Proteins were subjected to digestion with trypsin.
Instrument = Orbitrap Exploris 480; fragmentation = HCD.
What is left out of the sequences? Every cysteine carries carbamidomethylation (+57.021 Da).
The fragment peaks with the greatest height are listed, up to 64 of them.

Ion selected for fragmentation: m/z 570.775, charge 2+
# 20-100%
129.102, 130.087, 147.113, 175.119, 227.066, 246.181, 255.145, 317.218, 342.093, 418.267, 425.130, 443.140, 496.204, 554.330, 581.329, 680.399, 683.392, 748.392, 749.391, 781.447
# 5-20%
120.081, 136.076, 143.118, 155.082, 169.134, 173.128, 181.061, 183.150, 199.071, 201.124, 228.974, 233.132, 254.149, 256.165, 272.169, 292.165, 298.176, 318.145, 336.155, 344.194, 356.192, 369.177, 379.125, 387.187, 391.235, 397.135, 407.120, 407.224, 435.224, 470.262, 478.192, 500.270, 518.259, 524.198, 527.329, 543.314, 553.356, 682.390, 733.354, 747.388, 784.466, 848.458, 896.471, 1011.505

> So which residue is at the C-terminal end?
K, that is, lysine.

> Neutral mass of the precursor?
A neutral mass of 1139.535 Da follows from (m/z − 1.00728) × 2.

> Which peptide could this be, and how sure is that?
EDDTVYTAVK (very strong, 99%)

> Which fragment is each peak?
129.102 is y1-H2O, 130.087 is y1-NH3, 136.076 is imm(Y), 147.113 is y1, 227.066 is b2-H2O, 246.181 is y2, 317.218 is y3, 318.145 is int YTA-H2O, 336.155 is int YTA, 342.093 is b3-H2O, 418.267 is y4, 435.224 is int VYTA, 443.140 is b4-H2O, 581.329 is y5, 680.399 is y6, 781.447 is y7, 896.471 is y8, 1011.505 is y9

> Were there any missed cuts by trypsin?
Zero.

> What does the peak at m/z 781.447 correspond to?
The peak at m/z 781.447 is the ion y7, which here means the last 7 residues (TVYTAVK), charge 1+.